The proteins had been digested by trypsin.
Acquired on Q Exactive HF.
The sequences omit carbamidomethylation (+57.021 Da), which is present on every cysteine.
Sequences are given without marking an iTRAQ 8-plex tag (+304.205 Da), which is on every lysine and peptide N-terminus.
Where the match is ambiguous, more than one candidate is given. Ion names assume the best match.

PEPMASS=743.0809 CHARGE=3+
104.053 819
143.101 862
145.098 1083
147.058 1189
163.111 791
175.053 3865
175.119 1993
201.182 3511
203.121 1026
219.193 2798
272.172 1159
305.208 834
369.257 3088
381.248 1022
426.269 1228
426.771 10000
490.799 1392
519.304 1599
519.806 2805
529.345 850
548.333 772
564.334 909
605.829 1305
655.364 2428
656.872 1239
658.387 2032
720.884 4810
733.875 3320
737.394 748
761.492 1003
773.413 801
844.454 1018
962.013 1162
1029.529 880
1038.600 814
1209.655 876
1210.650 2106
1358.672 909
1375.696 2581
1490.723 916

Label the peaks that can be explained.
175.12 → y1
369.26 → b1^2+
426.77 → b2^2+
490.80 → b3^2+
529.35 → y5
564.33 → b4^2+
656.87 → b6^2+
658.39 → y6
737.39 → precursor-17^3+
773.41 → y7
844.45 → y8
962.01 → b13-17^2+
1029.53 → y10
1358.67 → y13-17
1375.70 → y13
1490.72 → y14

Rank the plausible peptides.
1) KN[Deamidated]QFANAADEAVAIR (confidence 0.99)

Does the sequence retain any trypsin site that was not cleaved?
1, on the C-terminal side of K1.

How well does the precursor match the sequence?
Referenced to the computed m/z of 743.0812, the error is -0.4 ppm.

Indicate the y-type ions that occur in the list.
y1, y5, y6, y7, y8, y10, y13 and y14.